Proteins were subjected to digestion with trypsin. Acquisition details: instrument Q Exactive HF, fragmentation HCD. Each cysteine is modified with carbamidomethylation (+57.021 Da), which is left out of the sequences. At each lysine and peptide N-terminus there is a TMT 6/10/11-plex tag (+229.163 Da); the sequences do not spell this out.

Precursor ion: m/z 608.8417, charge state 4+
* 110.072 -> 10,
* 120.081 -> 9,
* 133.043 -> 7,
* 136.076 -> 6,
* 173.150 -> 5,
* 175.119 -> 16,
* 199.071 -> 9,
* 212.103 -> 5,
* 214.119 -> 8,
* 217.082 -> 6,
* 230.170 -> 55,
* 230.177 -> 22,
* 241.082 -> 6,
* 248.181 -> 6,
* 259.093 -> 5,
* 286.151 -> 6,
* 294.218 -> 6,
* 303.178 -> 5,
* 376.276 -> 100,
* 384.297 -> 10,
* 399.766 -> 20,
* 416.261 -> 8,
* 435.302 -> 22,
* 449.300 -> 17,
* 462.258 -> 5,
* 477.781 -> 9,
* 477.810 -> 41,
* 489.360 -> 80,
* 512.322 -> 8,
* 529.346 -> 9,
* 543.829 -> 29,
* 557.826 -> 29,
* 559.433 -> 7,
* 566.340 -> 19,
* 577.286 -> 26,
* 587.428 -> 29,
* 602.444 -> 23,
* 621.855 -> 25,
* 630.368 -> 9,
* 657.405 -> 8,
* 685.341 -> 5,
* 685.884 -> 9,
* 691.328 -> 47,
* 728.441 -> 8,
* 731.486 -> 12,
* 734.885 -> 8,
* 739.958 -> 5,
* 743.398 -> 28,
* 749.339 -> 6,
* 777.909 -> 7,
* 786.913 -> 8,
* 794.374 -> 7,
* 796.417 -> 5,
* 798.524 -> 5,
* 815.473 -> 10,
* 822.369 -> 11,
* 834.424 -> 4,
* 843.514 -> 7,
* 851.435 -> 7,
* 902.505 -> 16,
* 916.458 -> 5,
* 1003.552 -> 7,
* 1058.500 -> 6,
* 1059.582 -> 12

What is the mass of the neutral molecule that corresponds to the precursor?
By the relation M = (m/z − 1.00728) × 4, M is 2431.338 Da.

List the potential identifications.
{"KPNVGCQQDSEELLK": "near certain"}

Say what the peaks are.
imm C(cam) = 133.043 | int. SE-H2O = 199.071 | int. PN = 212.103 | int. NV = 214.119 | int. SE = 217.082 | whole tag = 230.170 | int. EE-H2O = 241.082 | int. EE = 259.093 | b1^2 = 294.218 | y1 = 376.276 | b3^2 = 399.766 | b4^2 = 449.300 | b5^2 = 477.810 | y2 = 489.360 | b6^2 = 557.826 | a1 = 559.433 | b1 = 587.428 | y3 = 602.444 | b7^2 = 621.855 | b8^2 = 685.884 | y4 = 731.486 | b9-NH3^2 = 734.885 | b9^2 = 743.398 | b10-H2O^2 = 777.909 | b10^2 = 786.913 | b3 = 798.524 | b11^2 = 851.435

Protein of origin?
Ubiquitin-like modifier-activating enzyme 6 (UBA6, A0AVT1), residues 342 to 356.

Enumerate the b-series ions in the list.
b1, b3, b4, b5, b6, b7, b8, b9, b10 and b11.